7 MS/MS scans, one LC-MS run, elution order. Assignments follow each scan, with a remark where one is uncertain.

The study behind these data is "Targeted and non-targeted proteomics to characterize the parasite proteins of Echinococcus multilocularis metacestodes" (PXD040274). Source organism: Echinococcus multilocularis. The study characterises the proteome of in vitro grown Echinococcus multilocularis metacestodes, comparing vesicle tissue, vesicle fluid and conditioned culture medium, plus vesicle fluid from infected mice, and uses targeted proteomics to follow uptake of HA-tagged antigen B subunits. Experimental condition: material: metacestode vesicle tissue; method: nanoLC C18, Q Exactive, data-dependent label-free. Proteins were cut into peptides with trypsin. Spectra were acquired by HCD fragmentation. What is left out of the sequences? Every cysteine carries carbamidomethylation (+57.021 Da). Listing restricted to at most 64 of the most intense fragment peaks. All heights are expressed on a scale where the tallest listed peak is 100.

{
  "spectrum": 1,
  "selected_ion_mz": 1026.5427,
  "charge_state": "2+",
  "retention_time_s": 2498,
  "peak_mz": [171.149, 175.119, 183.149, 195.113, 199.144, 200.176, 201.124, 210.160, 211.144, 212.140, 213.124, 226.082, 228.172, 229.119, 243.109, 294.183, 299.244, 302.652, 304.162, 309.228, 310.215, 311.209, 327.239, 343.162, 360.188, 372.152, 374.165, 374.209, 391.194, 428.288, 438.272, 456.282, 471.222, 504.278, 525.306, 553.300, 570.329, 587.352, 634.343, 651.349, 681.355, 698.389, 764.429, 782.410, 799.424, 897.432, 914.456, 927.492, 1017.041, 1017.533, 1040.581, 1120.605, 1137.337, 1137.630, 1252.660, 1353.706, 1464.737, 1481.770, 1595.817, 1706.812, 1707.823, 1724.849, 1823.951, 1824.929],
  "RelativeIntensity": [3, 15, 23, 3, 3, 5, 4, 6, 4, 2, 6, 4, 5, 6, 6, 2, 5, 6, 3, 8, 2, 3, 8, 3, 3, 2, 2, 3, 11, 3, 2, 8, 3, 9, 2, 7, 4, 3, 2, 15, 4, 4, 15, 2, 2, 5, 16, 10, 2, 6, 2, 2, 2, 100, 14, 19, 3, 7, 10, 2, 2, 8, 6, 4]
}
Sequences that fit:
#1 KVVENQTDPLYLFLSER isolated at M+1, 99%
Annotation: {"VV-CO internal": 171.149, "y1": 175.119, "VV internal": 199.144, "a2": 200.176, "LS internal": 201.124, "b2-H2O": 210.160, "b2-NH3": 211.144, "b2": 228.172, "VE internal": 229.119, "NQ internal": 243.109, "a3": 299.244, "y2": 304.162, "b3-H2O": 309.228, "b3-NH3": 310.215, "b3": 327.239, "VEN internal": 343.162, "ENQ internal": 372.152, "y3-NH3": 374.165, "PLY internal": 374.209, "y3": 391.194, "a4": 428.288, "b4-H2O": 438.272, "b4": 456.282, "VENQ internal": 471.222, "y4": 504.278, "b5-NH3": 553.300, "b5": 570.329, "y5": 651.349, "b6-NH3": 681.355, "b6": 698.389, "y6": 764.429, "b7-NH3": 782.410, "b7": 799.424, "b8-NH3": 897.432, "b8": 914.456, "y7": 927.492, "precursor-H2O++": 1017.041, "precursor-NH3++": 1017.533, "y8": 1040.581, "y9-NH3": 1120.605, "y9": 1137.630, "y10": 1252.660, "y11": 1353.706, "y12-NH3": 1464.737, "y12": 1481.770, "y13": 1595.817, "y14-NH3": 1707.823, "y14": 1724.849}

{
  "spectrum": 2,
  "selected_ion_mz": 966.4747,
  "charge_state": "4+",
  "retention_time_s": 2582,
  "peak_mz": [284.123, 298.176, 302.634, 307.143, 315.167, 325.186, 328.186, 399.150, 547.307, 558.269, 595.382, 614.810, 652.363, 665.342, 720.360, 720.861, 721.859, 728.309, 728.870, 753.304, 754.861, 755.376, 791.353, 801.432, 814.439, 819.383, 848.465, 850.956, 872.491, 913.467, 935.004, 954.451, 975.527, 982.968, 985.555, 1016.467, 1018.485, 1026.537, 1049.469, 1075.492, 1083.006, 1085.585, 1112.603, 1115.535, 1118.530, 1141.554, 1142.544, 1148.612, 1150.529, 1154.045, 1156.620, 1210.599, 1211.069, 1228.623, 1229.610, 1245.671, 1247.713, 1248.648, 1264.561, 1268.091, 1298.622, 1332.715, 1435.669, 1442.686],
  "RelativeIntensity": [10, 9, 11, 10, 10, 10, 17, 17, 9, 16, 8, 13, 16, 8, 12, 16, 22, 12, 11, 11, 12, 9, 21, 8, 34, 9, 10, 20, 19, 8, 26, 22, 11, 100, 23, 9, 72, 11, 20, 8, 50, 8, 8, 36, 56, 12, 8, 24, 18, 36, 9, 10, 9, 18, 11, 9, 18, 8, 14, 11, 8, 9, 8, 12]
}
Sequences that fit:
#1 AMVDSMRPGAVIVDLAAEAGGNVETTRPGEMYVGGANR isolated at M+1, 90%
Annotation: {"PGE internal": 284.123, "PGAV internal": 325.186, "IVD internal": 328.186, "b11++": 558.269, "b12++": 614.810, "b14++": 721.859, "y14++": 754.861, "b7": 791.353, "y15++": 819.383, "y18++": 954.451, "y19++": 982.968, "b10": 1016.467, "y20++": 1018.485, "y21++": 1083.006, "b11": 1115.535, "y22++": 1118.530, "y11": 1150.529, "y23++": 1154.045, "y24++": 1210.599, "b12": 1228.623, "y25++": 1268.091}

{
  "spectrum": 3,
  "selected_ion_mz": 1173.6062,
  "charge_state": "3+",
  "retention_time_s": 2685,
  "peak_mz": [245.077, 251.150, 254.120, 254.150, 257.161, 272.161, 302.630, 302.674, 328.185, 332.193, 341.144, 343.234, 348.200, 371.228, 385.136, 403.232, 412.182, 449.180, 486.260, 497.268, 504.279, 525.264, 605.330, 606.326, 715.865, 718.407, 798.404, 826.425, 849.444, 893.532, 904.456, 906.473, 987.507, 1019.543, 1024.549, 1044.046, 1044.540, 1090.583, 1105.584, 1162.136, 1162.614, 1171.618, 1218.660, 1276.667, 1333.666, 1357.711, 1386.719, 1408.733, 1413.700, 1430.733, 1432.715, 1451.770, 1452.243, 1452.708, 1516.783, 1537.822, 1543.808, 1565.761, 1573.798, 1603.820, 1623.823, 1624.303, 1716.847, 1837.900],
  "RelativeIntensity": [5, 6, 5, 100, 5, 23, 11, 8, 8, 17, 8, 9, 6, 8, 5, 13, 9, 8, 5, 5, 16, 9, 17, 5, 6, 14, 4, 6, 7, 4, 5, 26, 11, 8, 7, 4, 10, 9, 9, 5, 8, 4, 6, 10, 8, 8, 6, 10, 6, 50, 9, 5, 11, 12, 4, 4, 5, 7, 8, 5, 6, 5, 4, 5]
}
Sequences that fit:
#1 GTLVDESTYDLIYRPIHLPGGEAIGMLTTAGQK isolated at M+2, 99%
Annotation: {"DE internal": 245.077, "IH internal": 251.150, "b3-H2O": 254.150, "y2-H2O": 257.161, "b3": 272.161, "LVD internal": 328.185, "y3": 332.193, "PGGE internal": 341.144, "a4": 343.234, "PIH internal": 348.200, "b4": 371.228, "y4": 403.232, "PGGEA internal": 412.182, "b5": 486.260, "y5": 504.279, "PGGEAI internal": 525.264, "y6": 605.330, "y15++": 715.865, "y7": 718.407, "y8": 849.444, "y9": 906.473, "b17++": 987.507, "y10": 1019.543, "b18++": 1044.046, "b18++ 13C": 1044.540, "y11": 1090.583, "y21++": 1105.584, "y22++": 1162.136, "y23++": 1218.660, "y13": 1276.667, "y14": 1333.666, "y25++": 1357.711, "y15-NH3": 1413.700, "y15": 1430.733, "y27++": 1451.770, "b13-H2O": 1452.708, "y16": 1543.808, "y29++": 1573.798}

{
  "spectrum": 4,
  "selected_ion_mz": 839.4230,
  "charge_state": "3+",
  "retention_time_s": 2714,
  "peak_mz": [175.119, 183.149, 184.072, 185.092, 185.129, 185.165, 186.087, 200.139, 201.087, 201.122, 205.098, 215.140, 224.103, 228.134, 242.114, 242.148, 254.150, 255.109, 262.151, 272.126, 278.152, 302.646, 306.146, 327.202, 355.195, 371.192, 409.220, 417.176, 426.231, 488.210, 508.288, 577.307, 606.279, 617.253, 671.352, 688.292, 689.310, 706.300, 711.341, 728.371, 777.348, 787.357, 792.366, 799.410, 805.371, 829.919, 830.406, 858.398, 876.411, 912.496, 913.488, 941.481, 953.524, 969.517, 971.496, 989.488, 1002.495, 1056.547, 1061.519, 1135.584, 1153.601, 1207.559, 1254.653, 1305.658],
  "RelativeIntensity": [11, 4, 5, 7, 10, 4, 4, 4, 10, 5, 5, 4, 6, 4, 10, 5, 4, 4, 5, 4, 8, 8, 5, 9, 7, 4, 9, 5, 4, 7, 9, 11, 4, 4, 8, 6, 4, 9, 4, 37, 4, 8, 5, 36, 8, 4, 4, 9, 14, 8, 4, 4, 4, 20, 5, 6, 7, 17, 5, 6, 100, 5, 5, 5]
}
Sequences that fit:
#1 FGTEAEAVALANSTPSGLAGYVFSR isolated at M+1, 98%
Annotation: {"y1": 175.119, "PS internal": 185.092, "AL internal": 185.129, "AN internal": 186.087, "EA internal": 201.087, "b2": 205.098, "PSG-H2O internal": 224.103, "PSG internal": 242.114, "AVA internal": 242.148, "y2": 262.151, "AEA internal": 272.126, "a3": 278.152, "b3": 306.146, "PSGL internal": 355.195, "AEAV internal": 371.192, "y3": 409.220, "b4-H2O": 417.176, "b5-H2O": 488.210, "y4": 508.288, "y11++": 577.307, "b6-H2O": 617.253, "y5": 671.352, "b7-H2O": 688.292, "b7": 706.300, "y6-NH3": 711.341, "y6": 728.371, "b8-H2O": 787.357, "y7": 799.410, "b8": 805.371, "b9-H2O": 858.398, "b9": 876.411, "y8": 912.496, "y9": 969.517, "b10": 989.488, "y10": 1056.547, "y11-H2O": 1135.584, "y11": 1153.601, "y12": 1254.653}

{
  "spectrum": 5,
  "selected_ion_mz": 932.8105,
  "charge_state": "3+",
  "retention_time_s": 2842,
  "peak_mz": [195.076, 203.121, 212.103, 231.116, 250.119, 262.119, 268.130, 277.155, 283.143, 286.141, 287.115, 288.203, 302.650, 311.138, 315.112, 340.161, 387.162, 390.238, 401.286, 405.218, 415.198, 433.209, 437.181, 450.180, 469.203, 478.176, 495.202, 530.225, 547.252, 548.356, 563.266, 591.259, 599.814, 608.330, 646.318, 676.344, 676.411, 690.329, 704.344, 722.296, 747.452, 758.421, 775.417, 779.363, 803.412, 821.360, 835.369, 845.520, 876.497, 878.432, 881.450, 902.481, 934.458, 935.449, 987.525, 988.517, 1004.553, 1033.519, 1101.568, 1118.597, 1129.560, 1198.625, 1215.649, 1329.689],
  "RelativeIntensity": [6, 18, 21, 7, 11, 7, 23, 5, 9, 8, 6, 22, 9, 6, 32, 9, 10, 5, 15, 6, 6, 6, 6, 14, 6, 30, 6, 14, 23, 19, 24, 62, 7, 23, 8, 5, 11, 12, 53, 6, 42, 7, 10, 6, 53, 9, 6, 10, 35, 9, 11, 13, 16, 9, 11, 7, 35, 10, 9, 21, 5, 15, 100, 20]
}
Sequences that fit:
#1 VMPGCYLIVPSTFNPNQEAQFIIR isolated at M+2, 99%
Annotation: {"a2": 203.121, "NP internal": 212.103, "b2": 231.116, "FN internal": 262.119, "PST-H2O internal": 268.130, "YL internal": 277.155, "PST internal": 286.141, "y2": 288.203, "PGC internal": 315.112, "PNQ internal": 340.161, "YLI internal": 390.238, "y3": 401.286, "PSTF internal": 433.209, "PNQE internal": 469.203, "PGCY internal": 478.176, "PSTFN internal": 547.252, "y4": 548.356, "PGCYL internal": 591.259, "y10-NH3++": 599.814, "y10++": 608.330, "y5": 676.411, "PGCYLI internal": 704.344, "y6": 747.452, "y7": 876.497, "y15++": 881.450, "b8": 934.458, "y17++": 987.525, "y8": 1004.553, "b9": 1033.519, "y9-NH3": 1101.568, "y9": 1118.597, "y10-NH3": 1198.625, "y10": 1215.649, "y11": 1329.689}

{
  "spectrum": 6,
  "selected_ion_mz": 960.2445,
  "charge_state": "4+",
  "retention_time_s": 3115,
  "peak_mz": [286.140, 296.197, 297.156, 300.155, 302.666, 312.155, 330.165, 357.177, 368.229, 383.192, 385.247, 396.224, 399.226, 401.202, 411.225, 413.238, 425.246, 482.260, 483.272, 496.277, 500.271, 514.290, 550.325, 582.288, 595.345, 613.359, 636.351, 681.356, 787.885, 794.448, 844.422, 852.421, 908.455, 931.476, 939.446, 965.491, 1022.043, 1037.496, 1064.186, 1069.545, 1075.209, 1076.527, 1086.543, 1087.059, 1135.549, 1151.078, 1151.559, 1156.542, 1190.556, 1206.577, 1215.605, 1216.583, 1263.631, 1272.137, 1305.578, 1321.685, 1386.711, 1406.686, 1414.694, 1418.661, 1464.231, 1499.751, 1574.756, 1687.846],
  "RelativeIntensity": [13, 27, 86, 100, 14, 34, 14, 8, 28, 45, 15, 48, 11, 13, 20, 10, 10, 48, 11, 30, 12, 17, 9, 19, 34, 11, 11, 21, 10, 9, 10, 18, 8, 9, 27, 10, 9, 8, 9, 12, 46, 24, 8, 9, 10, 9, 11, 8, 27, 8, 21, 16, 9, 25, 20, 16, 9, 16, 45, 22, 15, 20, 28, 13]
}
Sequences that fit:
#1 LADLTVPQ[Deamidated]AVGEVIEEELNKLGVLDNHSSEFNVTR isolated at M+1, 55%
#2 LADLTVPQAVGEVIEEELNKLGVLDNHSSEFNVTR isolated at M+2, 35%
A deamidated peptide is hard to tell from a heavier isotope of the unmodified one.
Annotation (top candidate): {"VGE internal": 286.140, "b3": 300.155, "DLT-H2O internal": 312.155, "DLT internal": 330.165, "ELN internal": 357.177, "y6++": 383.192, "a4": 385.247, "GEVI internal": 399.226, "ADLT internal": 401.202, "b4": 413.238, "b5-H2O": 496.277, "b5": 514.290, "b6-H2O": 595.345, "b6": 613.359, "y5": 636.351, "y14++": 787.885, "y15++": 844.422, "y7": 852.421, "y16++": 908.455, "y8": 939.446, "y17++": 965.491, "y18++": 1022.043, "y9": 1076.527, "y19++": 1086.543, "y20++": 1151.078, "y10": 1190.556, "y21-H2O++": 1206.577, "y21++": 1215.605, "y22-NH3++": 1263.631, "y22++": 1272.137, "y11": 1305.578, "y23++": 1321.685, "y25++": 1414.694, "y12": 1418.661, "y26++": 1464.231, "y27++": 1499.751, "y14": 1574.756, "y15": 1687.846}

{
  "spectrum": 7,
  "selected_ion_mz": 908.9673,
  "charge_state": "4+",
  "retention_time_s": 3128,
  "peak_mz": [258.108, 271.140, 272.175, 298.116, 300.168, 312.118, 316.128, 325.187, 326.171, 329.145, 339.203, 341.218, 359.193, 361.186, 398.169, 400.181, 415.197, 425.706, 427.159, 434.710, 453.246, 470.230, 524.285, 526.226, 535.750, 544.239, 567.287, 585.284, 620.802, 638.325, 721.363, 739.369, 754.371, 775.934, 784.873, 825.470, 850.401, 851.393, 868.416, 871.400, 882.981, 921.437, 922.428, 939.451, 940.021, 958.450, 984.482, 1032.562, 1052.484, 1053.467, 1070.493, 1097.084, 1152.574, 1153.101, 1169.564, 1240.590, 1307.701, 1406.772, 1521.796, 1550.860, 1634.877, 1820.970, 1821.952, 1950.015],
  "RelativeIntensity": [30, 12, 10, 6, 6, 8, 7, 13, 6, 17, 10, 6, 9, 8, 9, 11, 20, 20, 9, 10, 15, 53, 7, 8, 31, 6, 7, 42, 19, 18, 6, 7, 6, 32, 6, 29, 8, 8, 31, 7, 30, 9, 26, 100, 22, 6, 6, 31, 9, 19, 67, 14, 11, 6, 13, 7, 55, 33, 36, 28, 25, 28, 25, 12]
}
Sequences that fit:
#1 NPLQNATEAMVAAQEWLDVPLLIRPEEMIDPK isolated at M+1, 65%
#2 PNLQNATEAMVAAQEWLDVPLLIRPEEMIDPK isolated at M+1, 35%
Two adjacent residues could be the other way round.
Annotation (top candidate): {"QE internal": 258.108, "AAQ internal": 271.140, "WL-CO internal": 272.175, "EW-H2O internal": 298.116, "WL internal": 300.168, "EW internal": 316.128, "b3": 325.187, "IDP internal": 326.171, "AQE internal": 329.145, "PLQ internal": 339.203, "y3": 359.193, "AAQE internal": 400.181, "WLD internal": 415.197, "b4": 453.246, "PLQNA internal": 524.285, "EWLD internal": 544.239, "b5": 567.287, "b6": 638.325, "b7-H2O": 721.363, "b7": 739.369, "y13++": 775.934, "y14++": 825.470, "b8-H2O": 850.401, "b8-NH3": 851.393, "b8": 868.416, "y15++": 882.981, "b9-H2O": 921.437, "b9-NH3": 922.428, "b9": 939.451, "y8": 958.450, "y17++": 1032.562, "b10-H2O": 1052.484, "b10-NH3": 1053.467, "b10": 1070.493, "y18++": 1097.084, "b11": 1169.564, "b12": 1240.590, "y13": 1550.860}